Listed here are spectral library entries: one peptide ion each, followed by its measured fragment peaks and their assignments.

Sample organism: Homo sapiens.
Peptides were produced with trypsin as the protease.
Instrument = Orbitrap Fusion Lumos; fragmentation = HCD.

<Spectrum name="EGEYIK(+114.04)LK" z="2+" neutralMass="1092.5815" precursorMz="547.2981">
<Mz>108.5092 110.0707 112.0788 113.7314 124.8316 129.1021 130.0486 130.0851 136.0752 147.1124 147.8685 169.0602 175.1187 176.0087 178.2107 178.2300 183.1481 187.0717 260.1958 270.1094 298.1023 316.1144 322.1599 331.1074 356.2299 370.6880 384.2219 415.1629 431.2364 433.1695 445.3135 455.5555 461.1697 479.1743 481.2705 502.3353 541.2793 584.2591 615.4190 643.3154 732.7772 740.3703 778.4832 843.1824 894.6738</Mz>
<rel_int>493 712 580 472 470 1770 659 990 6030 1816 522 1629 832 724 6899 2107 953 1127 1797 952 1488 1608 1280 666 1477 7284 736 1372 1205 882 1213 761 1824 842 1280 9999 828 966 5493 4606 761 4965 4558 851 795</rel_int>
<ann>"" "" "" "" "" "y1-H2O" "" "y1-NH3" "imm Y" "y1" "" "b2-H2O" "" "" "" "" "" "b2" "y2" "" "b3-H2O" "b3" "" "" "internal-IK(+114.04)" "" "" "" "" "" "" "" "b4-H2O" "b4" "" "y3" "" "" "y4" "" "" "" "y5" "" ""</ann>
</Spectrum>
ID confidence: almost certain

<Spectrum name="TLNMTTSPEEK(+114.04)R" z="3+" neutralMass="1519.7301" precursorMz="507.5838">
<Mz>129.1018 153.1233 175.1188 178.2034 178.2235 187.1437 215.1381 246.0913 329.1811 386.7022 479.7621 499.2792 615.3669 675.3372 772.3932 773.4092 859.4267 960.4866 1061.5183</Mz>
<rel_int>1223 840 1102 2568 6679 9999 1142 1487 1449 2780 1601 1400 1706 1777 6977 2344 2810 2605 3847</rel_int>
<ann>"" "" "y1" "" "" "a2" "b2" "internal-NM" "b3" "y5^2" "" "" "" "y4" "y5" "" "y6" "" "y8"</ann>
</Spectrum>
ID confidence: almost certain

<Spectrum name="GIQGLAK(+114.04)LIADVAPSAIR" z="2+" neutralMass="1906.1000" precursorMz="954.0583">
<Mz>159.2368 178.2142 238.2574 243.4281 260.2421 328.8713 373.6245 484.2876 484.6272 543.3270 614.3636 643.4946 713.4235 828.4552 860.5101 878.3487 897.5234 899.4943 1012.5730 1125.6647 1365.7968 1367.8026 1438.8250 1439.8044 1608.9260</Mz>
<rel_int>1014 9999 1193 1193 1175 1313 1443 1476 1255 3230 1813 1269 1405 1902 2156 1349 1416 7040 4035 4938 1708 4599 3816 1880 1998</rel_int>
<ann>"" "" "" "" "" "" "" "internal-GLAK(+114.04)" "" "y5" "y6" "" "y7" "y8" "" "" "" "y9" "y10" "y11" "" "y12" "y13" "" "y15"</ann>
</Spectrum>
ID confidence: almost certain

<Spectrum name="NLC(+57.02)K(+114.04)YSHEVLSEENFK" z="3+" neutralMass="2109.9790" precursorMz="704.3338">
<Mz>178.2031 178.2229 183.1121 185.8565 200.1388 216.1007 228.1332 242.1494 259.0912 327.3743 370.5171 388.1627 616.3196 623.2878 647.3109 660.3174 666.3135 667.3076 669.6504 687.3825 741.3474 753.3454 862.4205 866.4252 900.4854 905.4720 913.9213 933.9253 934.4281 935.4962 942.4332 965.4922 1018.4409 1094.5350</Mz>
<rel_int>1748 6557 1910 692 7934 790 1582 1514 1670 898 832 1914 1438 1429 943 1282 2707 1010 1066 2480 1183 3996 3894 4160 2001 1070 1180 1333 1678 1682 9999 2021 1232 1721</rel_int>
<ann>"" "" "" "" "a2" "" "b2" "" "internal-EE" "" "" "b3" "" "b9^2" "" "" "y5" "" "" "" "y12^2" "y6" "y13^2" "y7" "" "" "" "y14-NH3^2" "y14-NH3^2 isotope" "" "y14^2" "y8" "" "y9"</ann>
</Spectrum>
ID confidence: almost certain